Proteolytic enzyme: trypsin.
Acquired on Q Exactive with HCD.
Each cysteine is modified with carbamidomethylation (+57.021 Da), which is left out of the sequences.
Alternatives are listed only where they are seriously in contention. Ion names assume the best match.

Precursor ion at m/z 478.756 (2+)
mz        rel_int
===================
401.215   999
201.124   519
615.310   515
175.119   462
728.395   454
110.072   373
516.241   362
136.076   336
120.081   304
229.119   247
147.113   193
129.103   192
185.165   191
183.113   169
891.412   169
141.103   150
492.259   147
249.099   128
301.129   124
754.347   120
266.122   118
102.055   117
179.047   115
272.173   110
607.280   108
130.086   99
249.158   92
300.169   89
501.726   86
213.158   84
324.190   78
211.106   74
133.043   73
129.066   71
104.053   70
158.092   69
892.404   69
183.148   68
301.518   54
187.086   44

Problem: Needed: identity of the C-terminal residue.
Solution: Arginine, i.e. R.

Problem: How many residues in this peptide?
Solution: 8 amino acid residues.

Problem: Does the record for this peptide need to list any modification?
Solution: None to report.

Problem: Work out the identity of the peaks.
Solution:
  401.22 y(3)
  201.12 a(2)
  615.31 y(5)
  175.12 y(1)
  728.40 y(6)
  516.24 y(4)
  229.12 b(2)
  185.17 VI-CO internal
  102.06 a(1)
  213.16 VI internal
  324.19 b(3)-H2O
  211.11 b(2)-H2O
  158.09 y(1)-NH3

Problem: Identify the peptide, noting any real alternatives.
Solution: EVIVDPER, probability 99%

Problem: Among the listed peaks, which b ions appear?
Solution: b2.

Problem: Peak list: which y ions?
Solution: y1, y3, y4, y5 and y6.